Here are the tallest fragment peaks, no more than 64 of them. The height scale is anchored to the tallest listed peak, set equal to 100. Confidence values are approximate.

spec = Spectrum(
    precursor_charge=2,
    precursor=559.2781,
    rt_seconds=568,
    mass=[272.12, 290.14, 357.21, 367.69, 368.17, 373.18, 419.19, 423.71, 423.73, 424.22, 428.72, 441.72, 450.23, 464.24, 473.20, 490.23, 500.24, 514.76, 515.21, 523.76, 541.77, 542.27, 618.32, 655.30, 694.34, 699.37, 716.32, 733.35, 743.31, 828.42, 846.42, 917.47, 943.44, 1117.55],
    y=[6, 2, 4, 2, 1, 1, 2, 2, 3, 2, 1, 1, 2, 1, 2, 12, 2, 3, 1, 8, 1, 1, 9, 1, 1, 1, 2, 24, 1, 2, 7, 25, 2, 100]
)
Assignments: 290.14 -> y2 +DR, 419.19 -> y3 +E, 490.23 -> y4 +A, 618.32 -> y5 +K, 733.35 -> y6 +D, 846.42 -> y7 +I, 423.71 -> y7++, 917.47 -> y8 +A, 523.76 -> y9++ +E, 272.12 -> b3 +AEA, 500.24 -> b5 +ID, 699.37 -> b7 +KA, 828.42 -> b8 +E, 943.44 -> b9 +D, 473.20 -> y4-NH3, 716.32 -> y6-NH3, 450.23 -> y8-H2O++, 514.76 -> y9-H2O++, 1117.55 -> precursor, 357.21 -> internal-IDK
Matches: {"AEAIDKAEDR": "99%"}
Calculated mass: 1116.5411 Da
Explained intensity: 92%
Bond coverage: 9 of 9
Protein match: Carbamoyl phosphate synthase large chain (carB, Q57C24)
Protein's organism: Brucella abortus
Neutral mass: 1116.542 Da

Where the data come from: Sampled organism(s): Brucella abortus. Experimental condition: material: cell lysate; extract: Strep-tag affinity pull-down of MpcA (MagStrep XT beads). For digestion, trypsin was used. Which instrument? timsTOF Pro.